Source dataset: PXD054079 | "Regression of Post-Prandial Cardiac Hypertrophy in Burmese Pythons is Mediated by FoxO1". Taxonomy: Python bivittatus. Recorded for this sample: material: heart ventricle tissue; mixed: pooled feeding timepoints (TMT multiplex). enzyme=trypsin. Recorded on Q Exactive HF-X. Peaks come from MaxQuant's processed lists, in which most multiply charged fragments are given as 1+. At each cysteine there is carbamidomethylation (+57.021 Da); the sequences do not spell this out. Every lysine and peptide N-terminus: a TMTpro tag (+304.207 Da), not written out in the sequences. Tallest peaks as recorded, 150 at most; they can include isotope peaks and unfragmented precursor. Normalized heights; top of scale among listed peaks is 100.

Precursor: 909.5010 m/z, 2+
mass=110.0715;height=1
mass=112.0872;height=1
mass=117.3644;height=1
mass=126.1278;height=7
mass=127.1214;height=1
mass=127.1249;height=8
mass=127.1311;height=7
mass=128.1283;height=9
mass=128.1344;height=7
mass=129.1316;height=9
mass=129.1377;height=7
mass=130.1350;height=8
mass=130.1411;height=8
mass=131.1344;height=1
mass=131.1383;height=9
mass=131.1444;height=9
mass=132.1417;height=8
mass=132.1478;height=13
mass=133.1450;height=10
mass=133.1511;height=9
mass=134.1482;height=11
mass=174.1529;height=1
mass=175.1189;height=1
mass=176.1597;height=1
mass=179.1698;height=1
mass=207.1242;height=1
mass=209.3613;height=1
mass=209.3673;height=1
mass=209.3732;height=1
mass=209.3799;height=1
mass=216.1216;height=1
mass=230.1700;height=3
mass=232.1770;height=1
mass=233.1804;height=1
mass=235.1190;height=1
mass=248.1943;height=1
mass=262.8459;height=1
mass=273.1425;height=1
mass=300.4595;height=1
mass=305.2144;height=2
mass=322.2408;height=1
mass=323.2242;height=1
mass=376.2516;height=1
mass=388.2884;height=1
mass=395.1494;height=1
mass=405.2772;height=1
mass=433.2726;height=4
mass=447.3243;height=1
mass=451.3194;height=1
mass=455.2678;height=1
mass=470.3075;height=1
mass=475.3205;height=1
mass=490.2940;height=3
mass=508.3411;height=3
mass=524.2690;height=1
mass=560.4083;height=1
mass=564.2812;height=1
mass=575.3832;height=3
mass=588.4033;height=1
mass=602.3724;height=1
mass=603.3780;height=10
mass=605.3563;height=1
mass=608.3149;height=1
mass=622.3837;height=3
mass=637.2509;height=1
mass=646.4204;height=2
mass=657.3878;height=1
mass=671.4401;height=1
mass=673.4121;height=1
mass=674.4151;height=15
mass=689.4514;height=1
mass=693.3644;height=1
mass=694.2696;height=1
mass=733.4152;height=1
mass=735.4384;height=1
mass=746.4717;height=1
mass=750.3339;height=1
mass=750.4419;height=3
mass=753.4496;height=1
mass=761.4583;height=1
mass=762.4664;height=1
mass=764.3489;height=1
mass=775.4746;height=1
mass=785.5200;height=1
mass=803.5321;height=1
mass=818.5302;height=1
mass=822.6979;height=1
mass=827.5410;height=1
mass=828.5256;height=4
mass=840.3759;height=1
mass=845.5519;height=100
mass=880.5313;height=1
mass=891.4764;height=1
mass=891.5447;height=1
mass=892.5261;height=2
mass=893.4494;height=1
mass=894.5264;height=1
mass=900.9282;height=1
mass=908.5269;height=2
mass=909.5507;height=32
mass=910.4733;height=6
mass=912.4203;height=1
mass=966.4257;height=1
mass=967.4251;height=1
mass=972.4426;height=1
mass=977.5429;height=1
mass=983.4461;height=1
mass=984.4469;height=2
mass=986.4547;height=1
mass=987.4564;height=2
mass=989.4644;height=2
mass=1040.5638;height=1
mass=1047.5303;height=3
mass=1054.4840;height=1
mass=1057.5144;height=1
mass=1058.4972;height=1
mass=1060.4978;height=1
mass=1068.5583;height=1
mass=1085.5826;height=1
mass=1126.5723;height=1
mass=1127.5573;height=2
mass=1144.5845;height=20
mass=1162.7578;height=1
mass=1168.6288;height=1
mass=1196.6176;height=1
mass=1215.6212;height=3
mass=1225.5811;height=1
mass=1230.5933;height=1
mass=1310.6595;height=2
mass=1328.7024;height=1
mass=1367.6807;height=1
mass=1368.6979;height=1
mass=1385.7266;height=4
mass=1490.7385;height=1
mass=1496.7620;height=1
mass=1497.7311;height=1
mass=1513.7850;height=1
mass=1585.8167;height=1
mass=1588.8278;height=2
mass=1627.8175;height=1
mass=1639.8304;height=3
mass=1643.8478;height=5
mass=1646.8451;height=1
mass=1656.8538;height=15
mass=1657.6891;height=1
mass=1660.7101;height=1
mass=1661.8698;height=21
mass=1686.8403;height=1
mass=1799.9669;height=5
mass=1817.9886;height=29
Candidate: QGLAPHCQNGK - 0.99
Modified residues: only the fixed ones; Formula: C65[13C]14H130N20[15N]4O22S; Precursor mass error: +0.6 ppm; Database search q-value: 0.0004; Precursor neutral mass: 1816.987 Da; Order not shown by the fragments: H6-C7
What each peak is: imm. H at 110.0715, reporter at 126.1278, reporter at 127.1214, reporter at 127.1249, reporter at 127.1311, reporter at 128.1283, reporter at 128.1344, reporter at 129.1316, reporter at 129.1377, reporter at 130.1350, reporter at 130.1411, reporter at 131.1344, reporter at 131.1383, reporter at 131.1444, reporter at 132.1417, reporter at 132.1478, reporter at 133.1450, reporter at 133.1511, reporter at 134.1482, whole tag at 305.2144, int. PHC at 395.1494, a1+ at 405.2772, b1+ at 433.2726, y1+ at 451.3194, b2+ at 490.2940, y2+ at 508.3411, y6++ at 524.2690, y7-NH3++ at 564.2812, a3+ at 575.3832, b3+ at 603.3780, y3-NH3+ at 605.3563, y8++ at 608.3149, y3+ at 622.3837, int. PHCQN at 637.2509, a4+ at 646.4204, b4-NH3+ at 657.3878, b4+ at 674.4151, y10++ at 693.3644, int. PHCQNG at 694.2696, y4-NH3+ at 733.4152, y4+ at 750.4419, y5-NH3+ at 893.4494, a7+ at 1040.5638, y6+ at 1047.5303, b7+ at 1068.5583, y7-NH3+ at 1127.5573, y7+ at 1144.5845, b8+ at 1196.6176, y8+ at 1215.6212, b9+ at 1310.6595, y9+ at 1328.7024, b10+ at 1367.6807, y10-NH3+ at 1368.6979, y10+ at 1385.7266, prec+ at 1817.9886